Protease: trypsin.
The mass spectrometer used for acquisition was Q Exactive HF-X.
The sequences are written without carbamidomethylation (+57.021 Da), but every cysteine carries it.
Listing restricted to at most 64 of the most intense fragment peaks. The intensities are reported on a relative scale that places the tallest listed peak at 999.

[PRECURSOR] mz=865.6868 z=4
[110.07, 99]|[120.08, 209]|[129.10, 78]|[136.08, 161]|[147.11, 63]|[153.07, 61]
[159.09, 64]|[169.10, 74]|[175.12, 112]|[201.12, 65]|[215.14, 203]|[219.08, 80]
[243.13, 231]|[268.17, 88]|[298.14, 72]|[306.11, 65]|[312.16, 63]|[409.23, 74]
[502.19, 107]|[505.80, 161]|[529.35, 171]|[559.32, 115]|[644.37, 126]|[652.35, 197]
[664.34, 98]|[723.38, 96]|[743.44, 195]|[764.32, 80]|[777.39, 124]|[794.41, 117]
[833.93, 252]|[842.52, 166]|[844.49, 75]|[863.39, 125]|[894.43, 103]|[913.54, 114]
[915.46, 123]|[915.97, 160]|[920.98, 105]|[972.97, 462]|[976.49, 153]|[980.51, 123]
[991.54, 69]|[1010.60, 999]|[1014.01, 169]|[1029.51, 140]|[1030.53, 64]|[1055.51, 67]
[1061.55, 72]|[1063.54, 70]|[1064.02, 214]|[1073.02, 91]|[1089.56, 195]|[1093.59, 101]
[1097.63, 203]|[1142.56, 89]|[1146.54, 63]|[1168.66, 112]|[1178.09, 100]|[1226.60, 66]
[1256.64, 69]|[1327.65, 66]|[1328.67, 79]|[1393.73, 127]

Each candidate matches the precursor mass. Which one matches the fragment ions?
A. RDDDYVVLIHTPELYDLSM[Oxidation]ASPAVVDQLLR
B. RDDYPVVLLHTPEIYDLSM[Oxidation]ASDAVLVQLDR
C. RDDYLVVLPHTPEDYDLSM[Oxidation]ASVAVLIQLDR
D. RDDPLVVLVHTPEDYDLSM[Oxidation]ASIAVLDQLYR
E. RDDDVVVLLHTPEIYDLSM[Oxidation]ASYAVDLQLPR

Choice A (RDDDYVVLIHTPELYDLSM[Oxidation]ASPAVVDQLLR). Match counts for b and y ions: 26 for A, 6 for B, 3 for C, 2 for D and 3 for E.

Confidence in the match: 0.90
Annotated peaks: imm H at 110.07, imm Y at 136.08, PA internal at 169.10, y1 at 175.12, LS internal at 201.12, EL-CO internal at 215.14, M[Oxidation]A internal at 219.08, EL internal at 243.13, PAV internal at 268.17, SM[Oxidation]A internal at 306.11, b4 at 502.19, y9++ at 505.80, y4 at 529.35, y5 at 644.37, b11++ at 664.34, y6 at 743.44, b6 at 764.32, b13++ at 777.39, b14++ at 833.93, y7 at 842.52, b7 at 863.39, y8 at 913.54, b15++ at 915.46, b16++ at 972.97, b8 at 976.49, y9 at 1010.60, b17++ at 1029.51, y28+++ at 1063.54, b18-H2O++ at 1064.02, b18++ at 1073.02, b9 at 1089.56, y10 at 1097.63, b19++ at 1146.54, y11 at 1168.66, b10 at 1226.60, b11 at 1327.65